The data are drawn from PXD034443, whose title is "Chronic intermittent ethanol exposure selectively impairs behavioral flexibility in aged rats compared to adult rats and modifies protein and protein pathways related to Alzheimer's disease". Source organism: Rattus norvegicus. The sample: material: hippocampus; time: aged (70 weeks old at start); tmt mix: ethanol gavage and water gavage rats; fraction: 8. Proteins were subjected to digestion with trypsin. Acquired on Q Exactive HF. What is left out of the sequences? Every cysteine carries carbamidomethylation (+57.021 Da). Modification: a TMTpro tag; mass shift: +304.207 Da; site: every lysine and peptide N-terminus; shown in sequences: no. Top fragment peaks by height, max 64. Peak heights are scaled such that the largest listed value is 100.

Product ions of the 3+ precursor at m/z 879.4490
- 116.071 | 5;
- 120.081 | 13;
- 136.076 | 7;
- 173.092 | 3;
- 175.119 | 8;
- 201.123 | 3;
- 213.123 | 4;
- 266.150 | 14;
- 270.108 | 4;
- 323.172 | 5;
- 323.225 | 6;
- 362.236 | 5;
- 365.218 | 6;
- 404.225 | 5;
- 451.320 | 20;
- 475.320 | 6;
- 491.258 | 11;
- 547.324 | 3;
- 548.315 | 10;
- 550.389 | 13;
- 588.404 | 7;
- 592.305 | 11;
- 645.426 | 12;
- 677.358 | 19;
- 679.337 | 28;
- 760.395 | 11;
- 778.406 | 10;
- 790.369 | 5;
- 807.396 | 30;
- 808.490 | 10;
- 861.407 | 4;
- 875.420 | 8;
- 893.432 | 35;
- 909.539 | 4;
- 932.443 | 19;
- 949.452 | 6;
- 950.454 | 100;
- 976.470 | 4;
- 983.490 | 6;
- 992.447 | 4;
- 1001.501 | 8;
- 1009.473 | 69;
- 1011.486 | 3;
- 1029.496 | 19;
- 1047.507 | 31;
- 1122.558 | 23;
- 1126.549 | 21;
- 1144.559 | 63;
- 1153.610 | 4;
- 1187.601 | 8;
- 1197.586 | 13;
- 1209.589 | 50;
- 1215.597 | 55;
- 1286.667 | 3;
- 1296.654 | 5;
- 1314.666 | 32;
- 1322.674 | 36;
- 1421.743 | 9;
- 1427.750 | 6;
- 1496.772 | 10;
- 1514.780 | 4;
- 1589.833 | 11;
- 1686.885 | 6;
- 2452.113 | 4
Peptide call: GWETDGPPAVLSIMAQSTSTQR (very high, 99%)
Formula: C107[13C]7H183N29[15N]2O38S | Theoretical neutral mass: 2635.3237 Da | Matched intensity: 85% | Bonds covered: 19 of 21 | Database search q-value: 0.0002 | Order not fixed by the main ion series: M14-A15, T20-Q21
Ion assignments: 175.119 [y1], 201.123 [int LS], 266.150 [int PPA], 270.108 [int DGP], 323.172 [int GPPA], 362.236 [b1], 365.218 [int PPAV], 404.225 [y3], 491.258 [y4], 548.315 [b2], 592.305 [y5], 677.358 [b3], 679.337 [y6], 760.395 [b4-H2O], 778.406 [b4], 790.369 [y7-NH3], 807.396 [y7], 861.407 [y8-NH3], 875.420 [b5-H2O], 893.432 [b5], 932.443 [b6-H2O], 950.454 [b6], 992.447 [y9-NH3], 1009.473 [y9], 1029.496 [b7-H2O], 1047.507 [b7], 1122.558 [y10], 1126.549 [b8-H2O], 1144.559 [b8], 1187.601 [a9], 1197.586 [b9-H2O], 1209.589 [y11], 1215.597 [b9], 1286.667 [a10], 1296.654 [b10-H2O], 1314.666 [b10], 1322.674 [y12], 1421.743 [y13], 1427.750 [b11], 1496.772 [b12-H2O], 1514.780 [b12], 1589.833 [y15], 1686.885 [y16]